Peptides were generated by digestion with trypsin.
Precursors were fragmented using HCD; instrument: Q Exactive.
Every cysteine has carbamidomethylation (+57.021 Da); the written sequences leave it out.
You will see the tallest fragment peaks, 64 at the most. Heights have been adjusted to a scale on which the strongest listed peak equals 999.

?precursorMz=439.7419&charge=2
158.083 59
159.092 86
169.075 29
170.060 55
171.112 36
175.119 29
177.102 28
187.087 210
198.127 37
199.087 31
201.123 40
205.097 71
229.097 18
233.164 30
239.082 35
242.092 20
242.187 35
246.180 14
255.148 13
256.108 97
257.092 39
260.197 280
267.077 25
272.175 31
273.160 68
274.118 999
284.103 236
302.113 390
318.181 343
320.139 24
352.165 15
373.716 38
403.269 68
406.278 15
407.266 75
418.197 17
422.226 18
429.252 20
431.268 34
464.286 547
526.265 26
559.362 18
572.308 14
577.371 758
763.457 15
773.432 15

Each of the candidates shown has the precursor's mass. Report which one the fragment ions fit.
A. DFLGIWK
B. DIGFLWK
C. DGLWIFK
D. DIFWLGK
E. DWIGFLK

Selected: E, DWIGFLK. How many b and y ions match? 1 for A, 1 for B, 2 for C, 1 for D and 6 for E.

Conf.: very high
Assigned peaks:
* 159.09 = imm(W)
* 171.11 = int(IG)
* 177.10 = int(GF-CO)
* 205.10 = int(GF)
* 242.19 = y2-H2O+
* 260.20 = y2+
* 274.12 = a2+
* 284.10 = b2-H2O+
* 302.11 = b2+
* 318.18 = int(IGF)
* 373.72 = y6-NH3++
* 407.27 = y3+
* 431.27 = int(IGFL)
* 464.29 = y4+
* 577.37 = y5+
* 763.46 = y6+